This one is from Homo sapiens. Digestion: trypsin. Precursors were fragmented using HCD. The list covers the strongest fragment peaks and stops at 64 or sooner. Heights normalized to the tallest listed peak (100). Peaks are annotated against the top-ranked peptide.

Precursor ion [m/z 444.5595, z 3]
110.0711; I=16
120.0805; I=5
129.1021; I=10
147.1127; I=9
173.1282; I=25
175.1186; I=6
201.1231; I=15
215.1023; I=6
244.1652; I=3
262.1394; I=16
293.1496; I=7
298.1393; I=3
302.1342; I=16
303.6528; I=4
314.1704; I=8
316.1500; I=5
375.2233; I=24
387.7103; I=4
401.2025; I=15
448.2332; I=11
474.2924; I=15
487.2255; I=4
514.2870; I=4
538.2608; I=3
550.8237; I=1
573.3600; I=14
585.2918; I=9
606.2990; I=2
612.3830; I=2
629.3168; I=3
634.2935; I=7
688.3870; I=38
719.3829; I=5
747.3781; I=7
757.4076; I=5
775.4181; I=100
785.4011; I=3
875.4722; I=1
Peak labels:
* 110.07 = immonium H
* 120.08 = immonium F
* 175.12 = y1
* 293.15 = y4++
* 448.23 = y3
* 487.23 = b5
* 585.29 = y4
* 606.30 = a6
* 634.29 = b6
* 719.38 = a7
* 747.38 = b7
Possible identities:
1. SGRGEFLHLC[Carbamidomethyl]R | 99%
Elemental formula: C56H90N20O16S; Theoretical neutral mass: 1330.6564 Da; Precursor error: +0.2 ppm; Bond coverage: 5 of 10; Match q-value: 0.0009; Protein match: THO complex subunit 2 (THOC2, Q8NI27); Taxon: Homo sapiens; Neutral mass: 1330.657 Da